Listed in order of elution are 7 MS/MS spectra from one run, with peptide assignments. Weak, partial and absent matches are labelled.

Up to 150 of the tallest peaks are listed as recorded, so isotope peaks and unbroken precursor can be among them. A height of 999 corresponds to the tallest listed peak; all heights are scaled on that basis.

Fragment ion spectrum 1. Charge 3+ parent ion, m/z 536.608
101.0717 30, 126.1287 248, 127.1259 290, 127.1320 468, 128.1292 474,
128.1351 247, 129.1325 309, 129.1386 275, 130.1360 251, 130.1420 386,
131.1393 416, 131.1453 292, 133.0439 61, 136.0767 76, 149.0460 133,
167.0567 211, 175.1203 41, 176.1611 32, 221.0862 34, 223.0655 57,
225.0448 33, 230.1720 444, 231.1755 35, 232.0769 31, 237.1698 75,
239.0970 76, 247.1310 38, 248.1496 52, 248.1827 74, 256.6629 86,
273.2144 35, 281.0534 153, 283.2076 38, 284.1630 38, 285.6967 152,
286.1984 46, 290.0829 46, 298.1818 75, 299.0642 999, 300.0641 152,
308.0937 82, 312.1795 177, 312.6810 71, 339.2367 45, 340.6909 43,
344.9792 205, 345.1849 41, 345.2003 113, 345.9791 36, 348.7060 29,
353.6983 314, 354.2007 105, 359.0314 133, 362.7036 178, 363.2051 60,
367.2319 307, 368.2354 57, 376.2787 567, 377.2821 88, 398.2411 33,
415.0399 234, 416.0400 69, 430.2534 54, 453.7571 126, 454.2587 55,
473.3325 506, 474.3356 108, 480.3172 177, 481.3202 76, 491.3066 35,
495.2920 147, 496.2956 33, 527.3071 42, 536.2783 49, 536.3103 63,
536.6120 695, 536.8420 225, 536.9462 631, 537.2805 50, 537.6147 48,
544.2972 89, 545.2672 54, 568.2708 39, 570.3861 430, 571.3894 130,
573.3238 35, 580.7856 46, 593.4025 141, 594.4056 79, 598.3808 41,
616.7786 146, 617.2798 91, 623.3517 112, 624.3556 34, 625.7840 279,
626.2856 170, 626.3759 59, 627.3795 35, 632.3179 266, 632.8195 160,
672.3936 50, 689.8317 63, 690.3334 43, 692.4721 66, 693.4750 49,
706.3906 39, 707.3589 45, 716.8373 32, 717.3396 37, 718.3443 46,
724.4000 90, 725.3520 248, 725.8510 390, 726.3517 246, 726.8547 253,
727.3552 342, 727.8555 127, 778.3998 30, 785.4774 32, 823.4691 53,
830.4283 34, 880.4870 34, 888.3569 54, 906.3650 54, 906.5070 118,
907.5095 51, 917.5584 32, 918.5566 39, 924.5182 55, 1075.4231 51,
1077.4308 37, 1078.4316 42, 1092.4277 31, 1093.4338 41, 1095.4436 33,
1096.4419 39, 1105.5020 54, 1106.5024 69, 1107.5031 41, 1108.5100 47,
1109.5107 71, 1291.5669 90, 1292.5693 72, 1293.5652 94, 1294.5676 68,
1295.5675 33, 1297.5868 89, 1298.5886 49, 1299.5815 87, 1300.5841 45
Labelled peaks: no assignments
Call: unassigned

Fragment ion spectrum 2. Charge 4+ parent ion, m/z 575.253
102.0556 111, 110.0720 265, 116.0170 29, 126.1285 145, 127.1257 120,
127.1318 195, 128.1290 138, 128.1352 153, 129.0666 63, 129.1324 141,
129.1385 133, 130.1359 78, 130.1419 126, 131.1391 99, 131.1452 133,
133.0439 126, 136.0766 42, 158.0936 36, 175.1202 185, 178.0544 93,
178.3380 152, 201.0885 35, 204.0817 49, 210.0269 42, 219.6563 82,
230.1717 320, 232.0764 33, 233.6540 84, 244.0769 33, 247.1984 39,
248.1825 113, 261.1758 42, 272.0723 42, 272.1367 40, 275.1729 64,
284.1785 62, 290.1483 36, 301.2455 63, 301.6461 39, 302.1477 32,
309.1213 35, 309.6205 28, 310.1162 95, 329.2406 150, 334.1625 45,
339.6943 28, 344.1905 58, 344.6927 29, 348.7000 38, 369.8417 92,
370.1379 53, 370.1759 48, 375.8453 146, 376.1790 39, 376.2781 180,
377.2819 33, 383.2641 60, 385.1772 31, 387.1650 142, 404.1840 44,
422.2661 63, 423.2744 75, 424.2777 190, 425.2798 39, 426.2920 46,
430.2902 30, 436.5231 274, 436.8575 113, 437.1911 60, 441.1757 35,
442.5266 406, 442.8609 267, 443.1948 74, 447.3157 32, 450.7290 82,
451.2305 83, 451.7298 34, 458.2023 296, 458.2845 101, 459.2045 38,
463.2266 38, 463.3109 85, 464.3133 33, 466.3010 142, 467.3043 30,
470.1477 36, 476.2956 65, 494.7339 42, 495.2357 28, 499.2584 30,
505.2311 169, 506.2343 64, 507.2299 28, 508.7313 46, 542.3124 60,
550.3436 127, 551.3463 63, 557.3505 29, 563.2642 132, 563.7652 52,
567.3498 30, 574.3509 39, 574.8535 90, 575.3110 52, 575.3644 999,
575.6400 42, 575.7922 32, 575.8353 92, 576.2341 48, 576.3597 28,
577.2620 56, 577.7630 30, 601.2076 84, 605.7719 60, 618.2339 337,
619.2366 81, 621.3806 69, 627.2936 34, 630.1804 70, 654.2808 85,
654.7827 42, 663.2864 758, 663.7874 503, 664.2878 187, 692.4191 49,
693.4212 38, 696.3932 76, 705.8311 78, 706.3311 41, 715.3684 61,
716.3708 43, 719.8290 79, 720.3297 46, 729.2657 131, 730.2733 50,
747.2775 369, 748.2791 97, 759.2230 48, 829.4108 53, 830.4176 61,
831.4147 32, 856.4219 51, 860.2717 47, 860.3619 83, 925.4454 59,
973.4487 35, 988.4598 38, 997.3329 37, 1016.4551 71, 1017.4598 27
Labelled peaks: y(1) at 175.1202, y(2) at 290.1483, y(3) at 387.1650, y(4) at 458.2023, y(5) at 618.2339, y(6) at 747.2775, y(7) at 860.3619, y(8) at 973.4487, b(1) at 329.2406, b(2) at 466.3010, b(2)²⁺ at 233.6540, b(3) at 567.3498, b(3)²⁺ at 284.1785, b(4) at 696.3932, b(4)²⁺ at 348.7000, b(5) at 856.4219, b(6) at 1016.4551, b(6)²⁺ at 508.7313, b(7)²⁺ at 577.2620, b(7)³⁺ at 385.1772, b(8)²⁺ at 605.7719, b(8)³⁺ at 404.1840, b(9)²⁺ at 663.2864, b(9)³⁺ at 442.5266, b(10)²⁺ at 719.8290, y(1)-NH3 at 158.0936, y(2)-H2O at 272.1367, y(3)-NH3 at 370.1379, y(4)-NH3 at 441.1757, y(5)-NH3 at 601.2076, y(6)-H2O at 729.2657, b(3)-H2O²⁺ at 275.1729, b(4)-H2O²⁺ at 339.6943, b(9)-H2O²⁺ at 654.2808, a(1) at 301.2455, a(6) at 988.4598, internal C(cam)A-CO at 204.0817, internal C(cam)A at 232.0764, internal HGD at 310.1162, internal C(cam)HGD at 470.1477, immonium E at 102.0556, immonium H at 110.0720, immonium C(cam) at 133.0439, intact tag at 230.1717, tag reporter at 126.1285, tag reporter at 127.1257, tag reporter at 127.1318, tag reporter at 128.1290, tag reporter at 128.1352, tag reporter at 129.1324, tag reporter at 129.1385, tag reporter at 130.1359, tag reporter at 130.1419, tag reporter at 131.1391, tag reporter at 131.1452, b(9)³⁺ 13C at 442.8609, b(9)³⁺ 13C2 at 443.1948, y(4) 13C at 459.2045, b(2) 13C at 467.3043, b(7)²⁺ 13C at 577.7630, y(5) 13C at 619.2366, b(9)-H2O²⁺ 13C at 654.7827, b(9)²⁺ 13C at 663.7874, b(9)²⁺ 13C2 at 664.2878, b(10)²⁺ 13C at 720.3297, y(6)-H2O 13C at 730.2733, y(6) 13C at 748.2791, b(6) 13C at 1017.4598
Call: (tmt)-VHTEC(cam)C(cam)HGDLLEC(cam)AD(-h2o)DR (prob. 0.65); or (tmt)-VHTEC(cam)C(cam)HGDLLEC(cam)ADD(-h2o)R (prob. 0.25)

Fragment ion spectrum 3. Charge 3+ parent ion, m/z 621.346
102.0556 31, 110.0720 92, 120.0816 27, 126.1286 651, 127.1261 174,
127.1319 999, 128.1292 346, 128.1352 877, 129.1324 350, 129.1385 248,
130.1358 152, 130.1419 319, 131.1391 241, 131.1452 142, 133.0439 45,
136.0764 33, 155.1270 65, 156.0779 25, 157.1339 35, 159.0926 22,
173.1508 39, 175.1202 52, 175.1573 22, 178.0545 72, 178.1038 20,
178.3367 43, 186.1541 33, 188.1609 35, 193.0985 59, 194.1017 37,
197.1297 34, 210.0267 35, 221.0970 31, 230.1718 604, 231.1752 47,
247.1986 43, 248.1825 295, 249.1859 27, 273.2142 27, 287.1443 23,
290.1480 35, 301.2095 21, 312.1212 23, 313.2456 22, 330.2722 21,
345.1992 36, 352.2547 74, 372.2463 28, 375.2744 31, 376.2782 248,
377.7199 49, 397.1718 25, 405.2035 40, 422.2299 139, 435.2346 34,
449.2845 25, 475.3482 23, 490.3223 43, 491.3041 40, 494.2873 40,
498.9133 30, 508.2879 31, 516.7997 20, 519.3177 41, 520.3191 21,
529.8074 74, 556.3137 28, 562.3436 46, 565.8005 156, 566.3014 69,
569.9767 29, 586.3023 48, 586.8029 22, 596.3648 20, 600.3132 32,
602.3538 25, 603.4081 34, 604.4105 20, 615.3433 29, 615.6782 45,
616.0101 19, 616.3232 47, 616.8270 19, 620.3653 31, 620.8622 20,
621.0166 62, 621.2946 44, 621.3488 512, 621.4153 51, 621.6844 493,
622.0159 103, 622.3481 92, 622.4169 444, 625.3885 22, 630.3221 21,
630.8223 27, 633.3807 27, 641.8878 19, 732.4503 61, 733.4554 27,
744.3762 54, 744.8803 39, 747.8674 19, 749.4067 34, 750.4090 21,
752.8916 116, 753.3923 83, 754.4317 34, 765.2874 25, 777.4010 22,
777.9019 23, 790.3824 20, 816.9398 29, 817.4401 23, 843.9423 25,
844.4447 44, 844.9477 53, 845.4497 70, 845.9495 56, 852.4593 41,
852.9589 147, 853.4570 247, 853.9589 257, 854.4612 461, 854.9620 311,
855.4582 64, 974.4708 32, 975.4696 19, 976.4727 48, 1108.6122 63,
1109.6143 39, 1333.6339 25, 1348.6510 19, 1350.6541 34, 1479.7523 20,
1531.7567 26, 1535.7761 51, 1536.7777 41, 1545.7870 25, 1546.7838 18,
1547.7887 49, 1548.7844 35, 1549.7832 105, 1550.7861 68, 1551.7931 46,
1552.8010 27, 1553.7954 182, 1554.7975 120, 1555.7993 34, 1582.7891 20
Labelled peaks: y(1) at 376.2782, y(2) at 490.3223, y(3) at 603.4081, y(4) at 754.4317, y(4)²⁺ at 377.7199, y(5)²⁺ at 435.2346, b(5) at 1108.6122, b(6)²⁺ at 630.3221, prec-H2O³⁺ at 615.3433, prec-NH3³⁺ at 615.6782, prec³⁺ at 621.3488, immonium E at 102.0556, immonium Y at 136.0764, intact tag at 230.1718, tag reporter at 126.1286, tag reporter at 127.1261, tag reporter at 127.1319, tag reporter at 128.1292, tag reporter at 128.1352, tag reporter at 129.1324, tag reporter at 129.1385, tag reporter at 130.1358, tag reporter at 130.1419, tag reporter at 131.1391, tag reporter at 131.1452, intact tag 13C at 231.1752, y(3) 13C at 604.4105, prec-NH3³⁺ 13C at 616.0101, prec³⁺ 13C at 621.6844, prec³⁺ 13C2 at 622.0159, prec³⁺ 13C3 at 622.3481, b(6)²⁺ 13C at 630.8223, b(5) 13C at 1109.6143
Call: (tmt)-NK(tmt)YEDEINK(tmt) with a sodium ion in place of a proton (+21.982 Da) (unlocalised) (prob. 0.40); or another sequence or form (prob. 0.60)

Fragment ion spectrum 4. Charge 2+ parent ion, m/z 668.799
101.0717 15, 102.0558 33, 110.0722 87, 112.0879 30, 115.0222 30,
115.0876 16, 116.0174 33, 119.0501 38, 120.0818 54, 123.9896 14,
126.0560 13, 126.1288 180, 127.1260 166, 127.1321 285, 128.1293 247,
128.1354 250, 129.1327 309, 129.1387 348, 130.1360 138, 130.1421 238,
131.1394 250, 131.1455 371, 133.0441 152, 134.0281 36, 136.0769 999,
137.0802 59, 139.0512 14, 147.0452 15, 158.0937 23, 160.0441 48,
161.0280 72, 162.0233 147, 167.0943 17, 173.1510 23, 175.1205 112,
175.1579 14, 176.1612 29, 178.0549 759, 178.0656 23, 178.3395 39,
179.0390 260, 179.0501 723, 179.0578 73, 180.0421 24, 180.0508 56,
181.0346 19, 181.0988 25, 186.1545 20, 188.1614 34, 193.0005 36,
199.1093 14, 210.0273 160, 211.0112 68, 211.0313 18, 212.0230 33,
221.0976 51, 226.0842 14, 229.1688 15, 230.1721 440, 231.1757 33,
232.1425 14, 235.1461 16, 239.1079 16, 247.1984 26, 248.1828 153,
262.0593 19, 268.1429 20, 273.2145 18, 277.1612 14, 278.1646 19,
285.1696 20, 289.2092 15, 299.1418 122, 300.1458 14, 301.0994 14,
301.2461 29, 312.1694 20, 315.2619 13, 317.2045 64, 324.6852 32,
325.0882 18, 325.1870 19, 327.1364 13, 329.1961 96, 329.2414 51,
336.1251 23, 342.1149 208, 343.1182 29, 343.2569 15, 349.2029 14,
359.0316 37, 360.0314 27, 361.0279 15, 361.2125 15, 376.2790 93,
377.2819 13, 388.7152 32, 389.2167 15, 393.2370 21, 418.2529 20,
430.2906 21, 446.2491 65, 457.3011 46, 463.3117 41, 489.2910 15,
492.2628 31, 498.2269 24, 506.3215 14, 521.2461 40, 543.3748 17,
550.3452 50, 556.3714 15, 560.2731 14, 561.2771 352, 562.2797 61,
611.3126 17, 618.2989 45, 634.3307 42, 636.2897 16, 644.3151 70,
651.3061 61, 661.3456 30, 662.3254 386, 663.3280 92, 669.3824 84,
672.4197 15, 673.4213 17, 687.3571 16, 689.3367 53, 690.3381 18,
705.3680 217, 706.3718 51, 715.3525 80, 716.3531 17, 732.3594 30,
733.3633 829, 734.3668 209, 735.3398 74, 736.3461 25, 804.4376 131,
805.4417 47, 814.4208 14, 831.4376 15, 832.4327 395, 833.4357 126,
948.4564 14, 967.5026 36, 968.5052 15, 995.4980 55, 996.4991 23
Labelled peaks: y(1) at 179.0501, y(2) at 342.1149, b(1) at 317.2045, b(2) at 446.2491, b(3) at 561.2771, b(4) at 662.3254, b(5) at 733.3633, b(6) at 832.4327, b(7) at 995.4980, b(4)-H2O at 644.3151, b(5)-H2O at 715.3525, b(6)-H2O at 814.4208, a(1) at 289.2092, a(2) at 418.2529, a(4) at 634.3307, a(5) at 705.3680, a(6) at 804.4376, a(7) at 967.5026, internal YY-CO at 299.1418, internal YY at 327.1364, immonium E at 102.0558, immonium C(cam) at 133.0441, immonium Y at 136.0769, intact tag at 230.1721, tag reporter at 126.1288, tag reporter at 127.1260, tag reporter at 127.1321, tag reporter at 128.1293, tag reporter at 128.1354, tag reporter at 129.1327, tag reporter at 129.1387, tag reporter at 130.1360, tag reporter at 130.1421, tag reporter at 131.1394, tag reporter at 131.1455, immonium Y 13C at 137.0802, intact tag 13C at 231.1757, internal YY-CO 13C at 300.1458, y(2) 13C at 343.1182, b(3) 13C at 562.2797, b(4) 13C at 663.3280, a(5) 13C at 706.3718, b(5)-H2O 13C at 716.3531, b(5) 13C at 734.3668, a(6) 13C at 805.4417, b(6) 13C at 833.4357, a(7) 13C at 968.5052, b(7) 13C at 996.4991
Call: (tmt)-SEDTAVYYC(cam) (prob. 0.99)
Formula: C55[13C]4H86N11[15N]O21S
Termini: one end was not made by the enzyme

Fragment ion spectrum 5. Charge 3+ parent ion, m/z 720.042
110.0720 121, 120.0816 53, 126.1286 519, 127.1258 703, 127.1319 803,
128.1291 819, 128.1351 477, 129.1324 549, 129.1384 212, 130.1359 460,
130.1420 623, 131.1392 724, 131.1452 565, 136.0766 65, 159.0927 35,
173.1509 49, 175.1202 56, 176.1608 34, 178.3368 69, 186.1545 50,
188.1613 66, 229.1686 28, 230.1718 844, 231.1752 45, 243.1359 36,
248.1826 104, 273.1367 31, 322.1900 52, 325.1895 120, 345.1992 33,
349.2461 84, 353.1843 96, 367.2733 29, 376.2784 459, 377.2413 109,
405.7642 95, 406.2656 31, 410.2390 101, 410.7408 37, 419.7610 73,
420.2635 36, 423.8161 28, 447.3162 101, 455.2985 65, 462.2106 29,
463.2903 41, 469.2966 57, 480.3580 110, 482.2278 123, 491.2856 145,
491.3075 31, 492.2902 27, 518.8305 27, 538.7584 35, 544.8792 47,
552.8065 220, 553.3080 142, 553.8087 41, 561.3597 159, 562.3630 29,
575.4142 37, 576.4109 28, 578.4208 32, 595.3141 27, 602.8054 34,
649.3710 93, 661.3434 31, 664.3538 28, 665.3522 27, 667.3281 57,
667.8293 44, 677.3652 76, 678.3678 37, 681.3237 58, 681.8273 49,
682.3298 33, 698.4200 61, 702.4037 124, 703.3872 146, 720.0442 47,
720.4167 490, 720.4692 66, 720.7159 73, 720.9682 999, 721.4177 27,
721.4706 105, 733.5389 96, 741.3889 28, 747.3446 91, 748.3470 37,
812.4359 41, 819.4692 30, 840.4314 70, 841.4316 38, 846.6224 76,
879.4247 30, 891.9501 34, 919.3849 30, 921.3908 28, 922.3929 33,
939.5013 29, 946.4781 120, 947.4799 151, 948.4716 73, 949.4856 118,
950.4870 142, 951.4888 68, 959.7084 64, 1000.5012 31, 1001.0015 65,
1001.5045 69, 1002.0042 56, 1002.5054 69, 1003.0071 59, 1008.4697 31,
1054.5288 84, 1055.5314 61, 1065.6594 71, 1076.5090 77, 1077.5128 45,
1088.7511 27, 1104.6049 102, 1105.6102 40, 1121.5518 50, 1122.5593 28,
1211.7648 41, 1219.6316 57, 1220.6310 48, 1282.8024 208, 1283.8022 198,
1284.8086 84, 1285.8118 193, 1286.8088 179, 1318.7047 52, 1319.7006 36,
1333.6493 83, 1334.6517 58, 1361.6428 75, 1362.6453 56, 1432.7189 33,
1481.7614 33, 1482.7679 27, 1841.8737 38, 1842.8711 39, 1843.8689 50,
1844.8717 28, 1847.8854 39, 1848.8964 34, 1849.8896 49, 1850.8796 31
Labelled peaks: no assignments
Call: unknown

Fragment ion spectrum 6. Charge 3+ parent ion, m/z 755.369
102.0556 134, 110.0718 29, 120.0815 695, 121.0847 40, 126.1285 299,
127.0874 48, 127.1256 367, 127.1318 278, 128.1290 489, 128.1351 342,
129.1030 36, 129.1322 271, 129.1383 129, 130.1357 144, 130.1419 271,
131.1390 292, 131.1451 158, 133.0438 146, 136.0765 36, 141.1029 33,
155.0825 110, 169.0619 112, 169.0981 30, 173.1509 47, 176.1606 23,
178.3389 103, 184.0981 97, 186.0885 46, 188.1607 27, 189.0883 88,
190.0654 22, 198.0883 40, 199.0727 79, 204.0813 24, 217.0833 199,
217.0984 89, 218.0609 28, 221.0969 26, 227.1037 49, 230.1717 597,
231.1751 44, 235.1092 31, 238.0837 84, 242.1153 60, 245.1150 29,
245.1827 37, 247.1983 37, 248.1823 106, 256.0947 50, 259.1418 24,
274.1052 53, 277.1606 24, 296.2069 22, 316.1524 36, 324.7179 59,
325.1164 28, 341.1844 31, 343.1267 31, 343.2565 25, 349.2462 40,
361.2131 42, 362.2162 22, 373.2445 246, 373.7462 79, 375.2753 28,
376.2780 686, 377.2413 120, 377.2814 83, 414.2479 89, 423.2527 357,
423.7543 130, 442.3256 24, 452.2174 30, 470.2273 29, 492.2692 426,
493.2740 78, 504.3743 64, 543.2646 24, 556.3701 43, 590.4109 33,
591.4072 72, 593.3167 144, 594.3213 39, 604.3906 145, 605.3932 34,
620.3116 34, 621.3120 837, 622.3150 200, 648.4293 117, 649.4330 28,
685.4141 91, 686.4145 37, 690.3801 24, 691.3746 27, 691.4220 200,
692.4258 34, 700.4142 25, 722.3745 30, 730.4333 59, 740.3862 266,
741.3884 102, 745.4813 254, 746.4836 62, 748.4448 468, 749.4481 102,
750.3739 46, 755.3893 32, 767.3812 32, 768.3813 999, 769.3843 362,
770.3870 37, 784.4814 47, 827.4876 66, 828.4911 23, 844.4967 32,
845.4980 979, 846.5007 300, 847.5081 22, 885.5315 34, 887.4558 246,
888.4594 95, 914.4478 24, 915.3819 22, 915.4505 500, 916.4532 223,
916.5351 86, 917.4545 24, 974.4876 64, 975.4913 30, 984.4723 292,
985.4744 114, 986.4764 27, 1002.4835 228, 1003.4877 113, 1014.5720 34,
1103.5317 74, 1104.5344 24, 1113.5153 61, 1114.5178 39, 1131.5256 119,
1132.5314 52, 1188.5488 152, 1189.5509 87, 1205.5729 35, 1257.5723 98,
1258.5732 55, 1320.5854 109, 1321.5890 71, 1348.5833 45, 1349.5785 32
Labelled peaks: no assignments
Call: unidentified

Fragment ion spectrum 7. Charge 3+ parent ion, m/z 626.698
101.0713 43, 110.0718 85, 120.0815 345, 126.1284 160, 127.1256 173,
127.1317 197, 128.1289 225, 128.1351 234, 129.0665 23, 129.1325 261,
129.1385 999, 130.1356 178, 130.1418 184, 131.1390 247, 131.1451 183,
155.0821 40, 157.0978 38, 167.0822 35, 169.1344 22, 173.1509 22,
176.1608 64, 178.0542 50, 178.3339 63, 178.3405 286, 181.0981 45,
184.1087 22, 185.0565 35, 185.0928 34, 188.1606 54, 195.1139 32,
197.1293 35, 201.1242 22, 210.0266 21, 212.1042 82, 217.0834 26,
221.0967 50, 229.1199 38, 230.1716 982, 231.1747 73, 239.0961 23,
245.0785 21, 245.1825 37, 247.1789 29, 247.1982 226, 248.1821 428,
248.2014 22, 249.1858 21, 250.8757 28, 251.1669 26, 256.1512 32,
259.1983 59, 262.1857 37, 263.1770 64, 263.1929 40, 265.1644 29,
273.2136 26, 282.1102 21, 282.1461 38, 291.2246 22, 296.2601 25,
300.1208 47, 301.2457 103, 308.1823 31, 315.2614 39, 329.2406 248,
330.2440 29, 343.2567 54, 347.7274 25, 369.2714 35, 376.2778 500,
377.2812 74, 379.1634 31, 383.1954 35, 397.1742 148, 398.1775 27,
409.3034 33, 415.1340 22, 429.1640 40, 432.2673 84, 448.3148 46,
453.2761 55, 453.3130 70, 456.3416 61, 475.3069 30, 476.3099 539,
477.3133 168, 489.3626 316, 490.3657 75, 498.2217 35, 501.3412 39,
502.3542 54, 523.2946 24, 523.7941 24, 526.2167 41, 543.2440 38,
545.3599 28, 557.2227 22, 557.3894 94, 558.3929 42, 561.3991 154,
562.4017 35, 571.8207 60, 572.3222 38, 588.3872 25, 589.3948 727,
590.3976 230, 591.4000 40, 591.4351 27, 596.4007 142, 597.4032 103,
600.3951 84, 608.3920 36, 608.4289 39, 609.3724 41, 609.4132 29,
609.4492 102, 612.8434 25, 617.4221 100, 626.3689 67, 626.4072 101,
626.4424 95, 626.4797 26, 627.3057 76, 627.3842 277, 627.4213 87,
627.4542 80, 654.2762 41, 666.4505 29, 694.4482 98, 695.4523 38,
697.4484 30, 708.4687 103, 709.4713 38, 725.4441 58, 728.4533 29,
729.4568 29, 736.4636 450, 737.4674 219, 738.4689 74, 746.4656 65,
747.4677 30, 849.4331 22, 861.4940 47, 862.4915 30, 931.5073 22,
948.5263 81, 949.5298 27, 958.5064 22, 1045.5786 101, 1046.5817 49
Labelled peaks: y(1) at 376.2778, y(2) at 489.3626, y(2)²⁺ at 245.1825, y(3) at 617.4221, y(4) at 746.4656, y(5) at 861.4940, y(6) at 948.5263, y(7) at 1045.5786, y(7)²⁺ at 523.2946, y(8)²⁺ at 571.8207, b(1) at 329.2406, b(2) at 476.3099, b(3) at 589.3948, b(4) at 736.4636, y(3)-NH3 at 600.3951, y(4)-H2O at 728.4533, y(6)-NH3 at 931.5073, a(1) at 301.2457, a(2) at 448.3148, a(3) at 561.3991, a(4) at 708.4687, internal PS-CO at 157.0978, internal PS-H2O at 167.0822, internal PS at 185.0928, internal PP at 195.1139, internal DE-CO at 217.0834, internal DE at 245.0785, internal PSD-H2O at 282.1102, internal PPS at 282.1461, internal PSD at 300.1208, internal PPSD at 397.1742, internal PSDE at 429.1640, internal PPSDE at 526.2167, internal PSDEQ at 557.2227, internal PPSDEQ at 654.2762, immonium Q at 101.0713, immonium F at 120.0815, intact tag at 230.1716, tag reporter at 126.1284, tag reporter at 127.1256, tag reporter at 127.1317, tag reporter at 128.1289, tag reporter at 128.1351, tag reporter at 129.1325, tag reporter at 129.1385, tag reporter at 130.1356, tag reporter at 130.1418, tag reporter at 131.1390, tag reporter at 131.1451, intact tag 13C at 231.1747, b(1) 13C at 330.2440, y(1) 13C at 377.2812, internal PPSD 13C at 398.1775, b(2) 13C at 477.3133, y(2) 13C at 490.3657, y(7)²⁺ 13C at 523.7941, a(3) 13C at 562.4017, y(8)²⁺ 13C at 572.3222, b(3) 13C at 590.3976, b(3) 13C2 at 591.4000, a(4) 13C at 709.4713, b(4) 13C at 737.4674, b(4) 13C2 at 738.4689, y(4) 13C at 747.4677, y(5) 13C at 862.4915, y(6) 13C at 949.5298, y(7) 13C at 1046.5817
Call: (tmt)-VFIFPPSDEQLK(tmt) (prob. 0.99)
Formula: C84[13C]8H142N16[15N]2O23
Termini: one end was not made by the enzyme

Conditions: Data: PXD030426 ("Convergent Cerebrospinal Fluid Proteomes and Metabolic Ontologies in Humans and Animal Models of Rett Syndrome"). Species in the dataset: Homo sapiens and Rattus norvegicus. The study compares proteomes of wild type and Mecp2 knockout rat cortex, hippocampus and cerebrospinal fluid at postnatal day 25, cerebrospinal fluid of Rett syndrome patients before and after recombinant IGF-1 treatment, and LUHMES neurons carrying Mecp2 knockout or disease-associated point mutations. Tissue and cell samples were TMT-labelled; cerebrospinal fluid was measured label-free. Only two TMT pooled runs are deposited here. Protease used: trypsin. Acquisition details: instrument Orbitrap Fusion Lumos, fragmentation HCD.